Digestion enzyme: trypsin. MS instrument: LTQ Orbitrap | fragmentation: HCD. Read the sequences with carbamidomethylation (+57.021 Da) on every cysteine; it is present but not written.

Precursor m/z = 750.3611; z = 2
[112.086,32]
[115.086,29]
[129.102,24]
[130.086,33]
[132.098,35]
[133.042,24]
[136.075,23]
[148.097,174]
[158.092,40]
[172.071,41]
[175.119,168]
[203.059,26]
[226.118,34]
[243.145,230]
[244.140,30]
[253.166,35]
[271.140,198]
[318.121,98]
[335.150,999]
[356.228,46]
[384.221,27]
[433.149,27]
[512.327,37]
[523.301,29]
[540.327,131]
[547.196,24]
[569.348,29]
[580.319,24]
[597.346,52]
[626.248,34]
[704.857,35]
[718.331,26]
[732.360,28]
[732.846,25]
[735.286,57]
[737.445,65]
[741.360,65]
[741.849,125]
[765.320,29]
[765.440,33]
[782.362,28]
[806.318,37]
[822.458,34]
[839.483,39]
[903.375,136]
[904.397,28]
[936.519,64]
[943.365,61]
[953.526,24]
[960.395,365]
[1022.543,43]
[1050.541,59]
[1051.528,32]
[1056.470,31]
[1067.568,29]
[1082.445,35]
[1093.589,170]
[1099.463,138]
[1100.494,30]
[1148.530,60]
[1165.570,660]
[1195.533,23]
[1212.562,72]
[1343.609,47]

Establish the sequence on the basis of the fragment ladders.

Converting the precursor at m/z 750.3611 (2+) to neutral mass gives 1498.708 Da.

y ladder as read from the C-terminus, with water plus a proton (19.018) as the base:
y1 175.119: +156.101 = R
y2 335.150: +160.031 = C(+57.02)
y? 735.286: +400.136 = residues not identified by this step
y? 806.318: +71.032 = A
y? 903.375: +97.057 = P
y? 960.395: +57.020 = G
How far from the last y ion to MH+? 539.32 = residues not identified by this step

b series from the N-terminal end, starting value H+ (1.007):
b? 172.071: +171.064 = possibly G + N (order not shown)
b? 271.140: +99.069 = V
b? 384.221: +113.081 = L/I
b? 540.327: +156.106 = R
b? 597.346: +57.019 = G
b? 765.440: +168.094 = possibly A + P (order not shown)
b? 822.458: +57.018 = G
b? 1050.541: +228.083 = possibly M + P, or N + N (order not shown)
b? 1165.570: +115.029 = D
Last b -> MH+ - H2O (whole peptide): 316.13 = possibly C(+57.02) + R (order not shown)

The steps fix (171.064 Da)VLRGPAG(228.083 Da)DCR, where a mass stands for residues that they leave open. L is written for L/I.

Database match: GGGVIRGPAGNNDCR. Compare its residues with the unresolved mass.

171.064: GGG, 171.064 by calculation
228.083: NN, 228.086 by calculation
The whole peptide comes to 1498.706 Da, against 1498.708 measured.

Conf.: confident, 99%
Peak identities: [(175.12, "y1"), (335.15, "y2"), (735.29, "y6"), (806.32, "y7"), (903.38, "y8"), (960.40, "y9"), (172.07, "b3"), (271.14, "b4"), (384.22, "b5"), (540.33, "b6"), (597.35, "b7"), (765.44, "b9"), (822.46, "b10"), (1050.54, "b12"), (1165.57, "b13"), (158.09, "y1-NH3"), (318.12, "y2-NH3"), (433.15, "y3-NH3"), (547.20, "y4-NH3"), (943.37, "y9-NH3"), (1099.46, "y10-NH3"), (1212.56, "y11-NH3"), (523.30, "b6-NH3"), (580.32, "b7-NH3"), (243.15, "a4"), (356.23, "a5"), (512.33, "a6"), (569.35, "a7"), (737.45, "a9"), (1022.54, "a12"), (741.36, "parent-H2O 2+"), (741.85, "parent-NH3 2+"), (226.12, "int(GPA)"), (112.09, "imm. R-NH3"), (133.04, "imm. C(cam)")]